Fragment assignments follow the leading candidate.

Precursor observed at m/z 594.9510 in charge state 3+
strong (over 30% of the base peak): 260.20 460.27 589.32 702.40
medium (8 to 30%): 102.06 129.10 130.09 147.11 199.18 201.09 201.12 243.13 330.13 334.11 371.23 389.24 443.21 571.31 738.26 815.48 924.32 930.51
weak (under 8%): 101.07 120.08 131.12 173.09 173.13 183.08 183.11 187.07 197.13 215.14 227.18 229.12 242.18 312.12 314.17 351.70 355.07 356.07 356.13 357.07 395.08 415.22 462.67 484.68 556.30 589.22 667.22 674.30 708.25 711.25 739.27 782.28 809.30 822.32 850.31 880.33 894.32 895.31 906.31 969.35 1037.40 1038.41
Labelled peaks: 147.11 (y1 +K), 260.20 (y2 +I), 389.24 (y3 +E), 460.27 (y4 +A), 589.32 (y5 +E), 702.40 (y6 +I), 351.70 (y6(2+)), 815.48 (y7 +L), 930.51 (y8 +D), 201.12 (b2 +IS), 711.25 (b6), 782.28 (b7 +A), 129.10 (y1-18), 130.09 (y1-17), 242.18 (y2-18), 371.23 (y3-18), 571.31 (y5-18), 183.11 (b2-18), 173.13 (a2), 173.09 (EA-28 internal), 183.08 (EA-18 internal), 187.07 (AD internal), 199.18 (LI-28 internal), 201.09 (EA internal), 215.14 (IE-28 internal), 227.18 (LI internal), 229.12 (DL internal), 243.13 (IE internal), 312.12 (EAE-18 internal), 314.17 (IEA internal), 330.13 (EAE internal), 443.21 (IEAE internal), 101.07 (immonium Q), 102.06 (immonium E)
Sequence: ISTVQEAADLIEAEIK with an iron(III) ion in place of three protons (+52.911 Da); the site is not settled
Estimated confidence: fairly confident, 90%
Neutral mass: 1781.831 Da

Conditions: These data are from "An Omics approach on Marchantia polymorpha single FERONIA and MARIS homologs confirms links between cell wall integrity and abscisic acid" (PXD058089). Species of origin: Marchantia polymorpha. Recorded for this sample: run type: fraction series; material: thallus with rhizoids; pooled conditions: Tak-1, Tak-2, Mpfer-1, Mpmri-1; extract: strong cation exchange fractionation; fraction: SCX fraction 7. Digested with trypsin. Fragmentation by HCD; spectra measured on Q Exactive Plus.